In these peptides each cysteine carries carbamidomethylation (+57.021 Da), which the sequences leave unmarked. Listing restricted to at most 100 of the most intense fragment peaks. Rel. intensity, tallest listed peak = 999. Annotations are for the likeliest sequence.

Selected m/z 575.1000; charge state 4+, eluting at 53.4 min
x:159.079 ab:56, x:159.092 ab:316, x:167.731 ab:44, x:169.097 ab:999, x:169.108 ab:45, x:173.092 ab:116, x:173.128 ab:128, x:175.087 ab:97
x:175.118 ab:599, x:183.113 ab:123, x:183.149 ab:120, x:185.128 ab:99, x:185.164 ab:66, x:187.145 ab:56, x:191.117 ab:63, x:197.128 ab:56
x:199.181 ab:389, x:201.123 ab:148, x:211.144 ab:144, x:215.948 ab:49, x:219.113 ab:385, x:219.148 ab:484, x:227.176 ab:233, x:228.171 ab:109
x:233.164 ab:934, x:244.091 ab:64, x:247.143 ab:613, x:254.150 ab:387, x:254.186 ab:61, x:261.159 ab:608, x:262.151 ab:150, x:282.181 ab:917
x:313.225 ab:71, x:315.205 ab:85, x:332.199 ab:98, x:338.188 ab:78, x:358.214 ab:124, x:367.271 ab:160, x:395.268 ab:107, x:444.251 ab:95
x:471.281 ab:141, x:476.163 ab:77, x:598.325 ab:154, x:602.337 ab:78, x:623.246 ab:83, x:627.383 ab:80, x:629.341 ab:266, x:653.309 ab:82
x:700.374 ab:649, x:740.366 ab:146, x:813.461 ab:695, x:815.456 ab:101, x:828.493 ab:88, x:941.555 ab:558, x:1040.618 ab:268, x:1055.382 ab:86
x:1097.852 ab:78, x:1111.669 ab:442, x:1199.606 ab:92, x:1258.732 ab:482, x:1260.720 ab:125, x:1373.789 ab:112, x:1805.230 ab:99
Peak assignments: b2+ at 173.092 | y1+ at 175.118 | b3-H2O+ at 254.150 | LPA internal at 282.181 | KLA internal at 313.225 | IFA internal at 332.199 | LLPA internal at 395.268 | y7++ at 471.281 | b6-H2O+ at 627.383 | y4+ at 629.341 | y5+ at 700.374 | y6+ at 813.461 | y7+ at 941.555 | y8+ at 1040.618 | y9+ at 1111.669 | y10+ at 1258.732
Candidates, best first:
1. ATVFLLPALIFAVKLAKYYR (0.99)
Mass error: -0.1 ppm | Explained intensity: 41% | Bonds covered: 9 of 19 | Species: Homo sapiens | Neutral mass: 2296.371 Da | Stretches of unproven order: A1-T2, V3-I10, K17-Y19

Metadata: Species: Homo sapiens. Sample details: material: urinary exosomes. Proteins were subjected to digestion with trypsin. Fragmentation: HCD.